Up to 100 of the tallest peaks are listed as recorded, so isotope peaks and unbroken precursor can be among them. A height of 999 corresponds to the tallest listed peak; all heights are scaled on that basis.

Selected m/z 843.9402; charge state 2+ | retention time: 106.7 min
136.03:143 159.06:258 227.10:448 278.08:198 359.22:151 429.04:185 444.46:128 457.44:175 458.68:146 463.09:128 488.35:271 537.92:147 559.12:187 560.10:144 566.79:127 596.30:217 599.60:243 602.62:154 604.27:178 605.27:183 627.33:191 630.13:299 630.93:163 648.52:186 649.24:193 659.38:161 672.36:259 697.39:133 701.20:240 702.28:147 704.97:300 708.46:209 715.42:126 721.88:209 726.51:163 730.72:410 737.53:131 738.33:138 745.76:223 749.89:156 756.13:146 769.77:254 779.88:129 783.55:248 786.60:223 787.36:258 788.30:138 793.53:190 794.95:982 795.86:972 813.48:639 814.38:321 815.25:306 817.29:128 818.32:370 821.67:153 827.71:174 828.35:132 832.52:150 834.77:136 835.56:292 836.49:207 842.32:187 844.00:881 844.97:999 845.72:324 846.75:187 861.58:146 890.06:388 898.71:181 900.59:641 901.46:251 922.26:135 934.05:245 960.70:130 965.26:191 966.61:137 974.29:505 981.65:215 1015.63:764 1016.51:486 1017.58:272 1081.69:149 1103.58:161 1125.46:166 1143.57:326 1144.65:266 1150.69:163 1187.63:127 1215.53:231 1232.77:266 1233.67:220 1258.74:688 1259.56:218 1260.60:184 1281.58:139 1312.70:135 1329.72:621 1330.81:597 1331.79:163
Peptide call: LLMADQDSPLDLTVR - confident
Modifications: none | Elemental formula: C72H123N19O25S | Mass error: +0.0 ppm | Share of listed intensity explained: 29% | Protein match: Ligand-dependent corepressor (LCOR, Q96JN0) | Protein positions: 56-70 | Species: Homo sapiens | Precursor neutral mass: 1685.866 Da
Peak annotations:
227.10 → b2+
488.35 → y4+
630.13 → y11++
672.36 → b6+
787.36 → b7+
788.30 → b7+ M+1
813.48 → y7+
814.38 → y7+ M+1
900.59 → y8+
901.46 → y8+ M+1
1015.63 → y9+
1016.51 → y9+ M+1
1143.57 → y10+
1144.65 → y10+ M+1
1258.74 → y11+
1259.56 → y11+ M+1
1312.70 → b12+
1329.72 → y12+
1330.81 → y12+ M+1

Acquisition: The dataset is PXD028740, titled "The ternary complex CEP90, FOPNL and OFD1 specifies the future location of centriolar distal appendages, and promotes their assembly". Species: Homo sapiens. The sample: strain: HEK293 Flp-In T-REx; material: centrosome-nucleus complexes; extract: streptavidin pull-down (BioID). enzyme=trypsin. The spectra come from Orbitrap Fusion, and fragmentation was by CID. Expect fragment mass errors of up to 0.5 m/z.